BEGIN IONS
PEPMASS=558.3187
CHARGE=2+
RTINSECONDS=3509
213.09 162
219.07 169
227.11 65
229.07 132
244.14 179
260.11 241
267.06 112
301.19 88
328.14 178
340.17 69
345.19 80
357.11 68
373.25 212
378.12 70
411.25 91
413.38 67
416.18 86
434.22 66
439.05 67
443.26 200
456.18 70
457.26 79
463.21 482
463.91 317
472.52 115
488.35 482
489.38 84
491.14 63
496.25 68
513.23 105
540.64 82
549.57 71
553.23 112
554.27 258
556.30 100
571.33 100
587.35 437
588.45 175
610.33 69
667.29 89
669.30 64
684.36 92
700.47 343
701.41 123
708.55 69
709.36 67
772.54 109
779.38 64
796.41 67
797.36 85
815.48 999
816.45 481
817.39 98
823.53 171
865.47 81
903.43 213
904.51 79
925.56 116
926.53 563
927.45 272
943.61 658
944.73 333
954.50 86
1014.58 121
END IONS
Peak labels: y2 = 260.11, y3 = 373.25, y4 = 488.35, y5 = 587.35, y6 = 700.47, y7 = 815.48, y8 = 943.61, y8^2 = 472.52, y9 = 1014.58, b3 = 301.19, b4 = 416.18, y8-H2O = 925.56, y8-NH3 = 926.53, b6-H2O = 610.33, y4 isotope = 489.38, y5 isotope = 588.45, y6 isotope = 701.41, y7 isotope = 816.45, y8-NH3 isotope = 927.45, y8 isotope = 944.73
First choice: TAQDLVDIIK (0.99)
Modifications: none
Chemical formula: C49H86N12O17
Calculated mass: 1114.6234 Da
Mass error: -0.5 ppm
Share of listed intensity explained: 54%
Backbone bonds with an ion: 8 of 9
Neutral mass: 1114.623 Da
Specificity: one end was not made by the enzyme
Residues the ladder does not order: I9-K10

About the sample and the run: Sampled organism(s): Arabidopsis thaliana. Sample details: genotype: DCS5 overexpression (YFP tag); treatment: immunoprecipitation bait DCS5 (YFP tag). Protein cleavage by trypsin. Acquisition details: instrument Orbitrap Fusion, fragmentation HCD. Expect fragment mass errors of up to 0.5 m/z.